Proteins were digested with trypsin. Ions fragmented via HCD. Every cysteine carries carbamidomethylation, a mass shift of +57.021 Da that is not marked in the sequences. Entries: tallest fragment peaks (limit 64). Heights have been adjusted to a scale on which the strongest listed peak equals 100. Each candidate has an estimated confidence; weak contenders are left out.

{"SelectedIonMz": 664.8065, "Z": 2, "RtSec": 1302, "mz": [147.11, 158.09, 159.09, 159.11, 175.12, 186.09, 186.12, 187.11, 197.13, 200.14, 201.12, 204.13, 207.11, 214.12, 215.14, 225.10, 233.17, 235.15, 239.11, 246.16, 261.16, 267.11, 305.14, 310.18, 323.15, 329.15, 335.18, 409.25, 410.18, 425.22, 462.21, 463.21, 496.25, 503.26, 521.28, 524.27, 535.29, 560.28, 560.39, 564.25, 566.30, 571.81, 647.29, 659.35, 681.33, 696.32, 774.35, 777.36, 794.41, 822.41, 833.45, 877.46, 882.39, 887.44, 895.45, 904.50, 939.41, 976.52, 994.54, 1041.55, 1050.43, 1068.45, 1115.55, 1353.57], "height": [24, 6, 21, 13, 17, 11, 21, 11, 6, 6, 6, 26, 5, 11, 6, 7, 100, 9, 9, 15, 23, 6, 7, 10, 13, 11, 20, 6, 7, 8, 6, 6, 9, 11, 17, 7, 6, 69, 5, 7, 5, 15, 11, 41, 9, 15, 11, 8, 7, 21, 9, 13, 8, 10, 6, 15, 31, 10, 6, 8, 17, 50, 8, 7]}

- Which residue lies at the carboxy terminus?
  Lysine, i.e. K.

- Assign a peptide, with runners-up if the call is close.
  * FIEGGEGDDVYK (confidence 0.99)

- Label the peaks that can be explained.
  147.11 -> y1; 310.18 -> y2; 409.25 -> y3; 524.27 -> y4; 696.32 -> y6; 882.39 -> y8; 939.41 -> y9; 1068.45 -> y10; 261.16 -> b2; 1050.43 -> y10-H2O; 233.17 -> a2
Probable co-eluting peptide: SVTHANALTVMGK, charge 2, m/z 664.86; its peaks: 187.11 -> b2; 204.13 -> y2; 335.18 -> y3; 425.22 -> b4; 496.25 -> b5; 535.29 -> y5; 681.33 -> b7; 833.45 -> y8; 994.54 -> b10; 1041.55 -> y10